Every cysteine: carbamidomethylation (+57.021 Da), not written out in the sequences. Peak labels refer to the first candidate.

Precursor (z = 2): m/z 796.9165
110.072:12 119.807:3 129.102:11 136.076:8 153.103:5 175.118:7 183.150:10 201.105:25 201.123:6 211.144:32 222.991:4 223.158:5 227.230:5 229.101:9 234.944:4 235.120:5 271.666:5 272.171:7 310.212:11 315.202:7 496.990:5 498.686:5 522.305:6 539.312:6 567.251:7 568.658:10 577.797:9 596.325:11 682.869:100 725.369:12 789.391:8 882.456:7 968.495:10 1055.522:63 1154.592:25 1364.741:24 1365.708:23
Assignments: y13 2+ at 682.869, y10 at 1055.522, int. PL at 211.144, y11 at 1154.592, a2 at 201.105, y13 at 1364.741, y6 at 725.369, imm(H) at 110.072, int. PLV at 310.212, y5 at 596.325, int. PL-CO at 183.150, y9 at 968.495, b2 at 229.101, y11 2+ at 577.797, y1 at 175.118
Putative peptide: PMPLVSSGVEHGNLR, confident, 99%
Chemical formula: C68H113N21O21S; Calculated monoisotopic mass: 1591.8141 Da; Explained intensity: 70%; Protein match: Elongator complex protein 3 (ELP3, Q9H9T3); Residues: 370-384; Taxon: Homo sapiens; Precursor neutral mass: 1591.818 Da; Order not fixed by the main ion series: P1-M2, P3-L4, S7-V9, H11-L14

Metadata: Biological source: Homo sapiens. The spectra were recorded with HCD fragmentation.